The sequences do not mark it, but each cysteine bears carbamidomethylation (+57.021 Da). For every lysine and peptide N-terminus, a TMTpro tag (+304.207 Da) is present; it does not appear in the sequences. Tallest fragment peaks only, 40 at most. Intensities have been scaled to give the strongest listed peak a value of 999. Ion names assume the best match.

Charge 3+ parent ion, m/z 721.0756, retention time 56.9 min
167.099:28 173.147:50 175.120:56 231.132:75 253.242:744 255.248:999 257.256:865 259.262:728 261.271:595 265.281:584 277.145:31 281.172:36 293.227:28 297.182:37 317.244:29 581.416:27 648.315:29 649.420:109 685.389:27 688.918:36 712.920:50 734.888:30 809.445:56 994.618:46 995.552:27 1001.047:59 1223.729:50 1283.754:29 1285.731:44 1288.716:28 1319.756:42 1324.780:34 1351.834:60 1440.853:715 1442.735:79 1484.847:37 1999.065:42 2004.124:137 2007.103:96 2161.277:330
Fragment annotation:
- y_3, 649.420
- y_4, 809.445
- b_4, 994.618
Best match: KAADETQCPTK 90%
Formula: C74[13C]21H160N18[15N]6O29S; Precursor mass error: +0.9 ppm; Explained intensity: 3%; Bond coverage: 3 of 10; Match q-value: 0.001; From protein: DNA ligase (Lig3, G3GTU1)

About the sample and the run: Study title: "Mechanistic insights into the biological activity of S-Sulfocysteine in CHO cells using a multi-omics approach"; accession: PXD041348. Organism: Cricetulus griseus. Sample details: run type: fraction series; strain: CHO-K1 GS; material: cells; extract: tryptic peptides, high pH reversed-phase fraction; fraction: fraction 3. The protease used was trypsin. MS used: timsTOF Pro.